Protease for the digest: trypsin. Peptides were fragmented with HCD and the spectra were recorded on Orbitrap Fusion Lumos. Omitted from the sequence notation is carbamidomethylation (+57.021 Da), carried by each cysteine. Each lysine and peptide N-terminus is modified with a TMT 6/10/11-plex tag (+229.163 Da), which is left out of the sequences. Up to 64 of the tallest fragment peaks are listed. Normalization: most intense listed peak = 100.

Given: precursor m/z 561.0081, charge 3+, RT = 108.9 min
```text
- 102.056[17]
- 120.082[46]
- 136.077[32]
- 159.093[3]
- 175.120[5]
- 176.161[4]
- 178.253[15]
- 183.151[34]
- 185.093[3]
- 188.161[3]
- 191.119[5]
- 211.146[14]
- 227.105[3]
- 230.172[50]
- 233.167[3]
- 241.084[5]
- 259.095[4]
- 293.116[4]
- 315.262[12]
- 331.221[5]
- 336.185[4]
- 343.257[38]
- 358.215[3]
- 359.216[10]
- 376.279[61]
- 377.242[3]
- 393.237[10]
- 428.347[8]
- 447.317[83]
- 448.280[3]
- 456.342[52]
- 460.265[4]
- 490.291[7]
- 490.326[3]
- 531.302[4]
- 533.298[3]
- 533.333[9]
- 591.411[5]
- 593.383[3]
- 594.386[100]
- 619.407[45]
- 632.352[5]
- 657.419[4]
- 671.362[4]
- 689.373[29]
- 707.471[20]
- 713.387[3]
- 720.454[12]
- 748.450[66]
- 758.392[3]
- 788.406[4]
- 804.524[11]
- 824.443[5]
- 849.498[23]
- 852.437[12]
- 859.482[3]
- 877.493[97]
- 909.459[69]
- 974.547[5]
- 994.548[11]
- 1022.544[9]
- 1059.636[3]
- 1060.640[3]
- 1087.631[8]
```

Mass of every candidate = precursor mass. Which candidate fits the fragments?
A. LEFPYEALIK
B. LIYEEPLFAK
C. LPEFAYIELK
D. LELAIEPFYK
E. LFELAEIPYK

Pick B, LIYEEPLFAK. For the b and y ions, the match counts are 2 for A, 12 for B, 2 for C, 2 for D and 3 for E.

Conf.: 99%
Labelled peaks: [(102.06, "immonium E"), (120.08, "immonium F"), (136.08, "immonium Y"), (183.15, "int. PL-CO"), (211.15, "int. PL"), (227.11, "int. EP"), (230.17, "tag ion"), (241.08, "int. EE-H2O"), (259.10, "int. EE"), (293.12, "int. YE"), (315.26, "a1+"), (343.26, "b1+"), (358.22, "int. PLF"), (376.28, "y1+"), (428.35, "a2+"), (447.32, "y2+"), (456.34, "b2+"), (591.41, "a3+"), (594.39, "y3+"), (619.41, "b3+"), (707.47, "y4+"), (720.45, "a4+"), (748.45, "b4+"), (804.52, "y5+"), (849.50, "a5+"), (859.48, "b5-H2O+"), (877.49, "b5+"), (974.55, "b6+"), (1059.64, "a7+"), (1060.64, "a7+ isotope"), (1087.63, "b7+")]